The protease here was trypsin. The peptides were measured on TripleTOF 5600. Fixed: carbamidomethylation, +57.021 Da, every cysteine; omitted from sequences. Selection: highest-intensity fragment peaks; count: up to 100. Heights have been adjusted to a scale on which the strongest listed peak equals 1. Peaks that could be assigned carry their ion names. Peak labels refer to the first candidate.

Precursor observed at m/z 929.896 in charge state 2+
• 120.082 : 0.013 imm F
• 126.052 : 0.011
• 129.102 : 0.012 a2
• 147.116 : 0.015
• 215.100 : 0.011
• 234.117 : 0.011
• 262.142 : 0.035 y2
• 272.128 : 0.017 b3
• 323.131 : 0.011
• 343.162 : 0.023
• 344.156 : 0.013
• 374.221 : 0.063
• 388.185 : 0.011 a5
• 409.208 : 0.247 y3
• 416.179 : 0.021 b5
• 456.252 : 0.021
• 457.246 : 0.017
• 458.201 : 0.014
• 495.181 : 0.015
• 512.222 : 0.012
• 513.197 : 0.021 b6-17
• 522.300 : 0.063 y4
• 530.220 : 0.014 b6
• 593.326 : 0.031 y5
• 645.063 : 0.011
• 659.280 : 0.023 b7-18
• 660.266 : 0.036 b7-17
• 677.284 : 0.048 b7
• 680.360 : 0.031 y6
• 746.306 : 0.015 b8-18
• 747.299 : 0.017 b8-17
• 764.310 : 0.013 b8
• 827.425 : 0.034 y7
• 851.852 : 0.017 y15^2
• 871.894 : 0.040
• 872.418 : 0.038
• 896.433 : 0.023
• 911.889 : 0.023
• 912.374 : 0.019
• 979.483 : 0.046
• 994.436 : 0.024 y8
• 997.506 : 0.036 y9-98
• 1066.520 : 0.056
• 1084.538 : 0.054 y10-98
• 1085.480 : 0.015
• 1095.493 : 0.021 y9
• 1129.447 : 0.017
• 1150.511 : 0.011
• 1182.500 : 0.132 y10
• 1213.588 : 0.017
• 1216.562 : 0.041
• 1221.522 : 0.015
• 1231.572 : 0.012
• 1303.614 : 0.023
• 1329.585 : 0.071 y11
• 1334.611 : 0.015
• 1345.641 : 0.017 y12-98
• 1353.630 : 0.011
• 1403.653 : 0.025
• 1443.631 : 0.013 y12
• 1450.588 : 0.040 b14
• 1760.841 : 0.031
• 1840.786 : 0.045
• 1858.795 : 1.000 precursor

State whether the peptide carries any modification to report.
Yes. Modification(s): phosphorylation on S10.

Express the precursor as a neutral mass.
M = (m/z − 1.00728) × 2 = 1857.777 Da.

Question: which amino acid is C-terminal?
Lysine (K).

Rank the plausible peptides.
GVDGSNFSTS(+79.97)FSAIFDK
Confidence: 0.85
Other possibilities: GVDGSNFST(+79.97)SFSAIFDK 0.10

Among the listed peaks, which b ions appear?
b3, b5, b6, b7, b8 and b14.

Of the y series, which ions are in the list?
y2, y3, y4, y5, y6, y7, y8, y9, y10, y11, y12 and y15.

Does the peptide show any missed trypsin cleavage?
No missed cleavages.